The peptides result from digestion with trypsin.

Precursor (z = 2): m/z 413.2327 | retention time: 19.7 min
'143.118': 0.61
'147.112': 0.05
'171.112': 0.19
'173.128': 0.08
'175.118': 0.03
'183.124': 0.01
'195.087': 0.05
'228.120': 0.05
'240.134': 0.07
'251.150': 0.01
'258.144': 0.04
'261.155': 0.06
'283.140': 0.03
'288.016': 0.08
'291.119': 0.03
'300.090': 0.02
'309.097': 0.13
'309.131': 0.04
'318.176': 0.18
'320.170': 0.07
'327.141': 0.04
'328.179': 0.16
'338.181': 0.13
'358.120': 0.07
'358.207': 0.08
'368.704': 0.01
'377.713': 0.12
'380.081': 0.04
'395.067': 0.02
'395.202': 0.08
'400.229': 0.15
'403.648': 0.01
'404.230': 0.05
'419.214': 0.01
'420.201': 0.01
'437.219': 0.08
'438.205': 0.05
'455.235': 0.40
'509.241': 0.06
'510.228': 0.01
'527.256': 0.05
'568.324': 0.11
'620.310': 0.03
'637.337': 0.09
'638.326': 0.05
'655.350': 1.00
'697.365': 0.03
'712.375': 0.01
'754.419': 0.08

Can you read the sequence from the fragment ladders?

With m/z 413.2327 and charge 2+, the precursor has a neutral mass of 824.451 Da.

y series from the C-terminal end, starting value H2O + H+ (19.018):
y1 147.112: +128.094 = K
y2 261.155: +114.043 = N
y3 318.176: +57.021 = G
y4 455.235: +137.059 = H
y5 568.324: +113.089 = L/I
y6 655.350: +87.026 = S
y7 754.419: +99.069 = V
Beyond the last y ion, up to the whole peptide (MH+): 71.04 = A

Start at 1.007 (a proton) and follow the b series from the N-terminus:
b2 171.112: +170.105 = a gap (could be A + V, or G + L/I, in either order)
b3 258.144: +87.032 = S

AVSIHGNK matches; calculated mass 824.450 Da. The steps do not tell L from I, so the letters chosen there are not shown by the ladders.

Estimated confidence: 99%
Peak annotations:
y1: 147.11
y2: 261.16
y3: 318.18
y4: 455.24
y4++: 228.12
y5: 568.32
y6: 655.35
y6++: 328.18
y7: 754.42
y7++: 377.71
b2: 171.11
b3: 258.14
y4-NH3: 438.21
y6-H2O: 637.34
y6-NH3: 638.33
y7-H2O++: 368.70
b3-H2O: 240.13
a2: 143.12
precursor-H2O++: 404.23
internal HG: 195.09
internal IH: 251.15
internal HGN: 309.13
internal SIH-H2O: 320.17
internal SIH: 338.18
internal SIHG: 395.20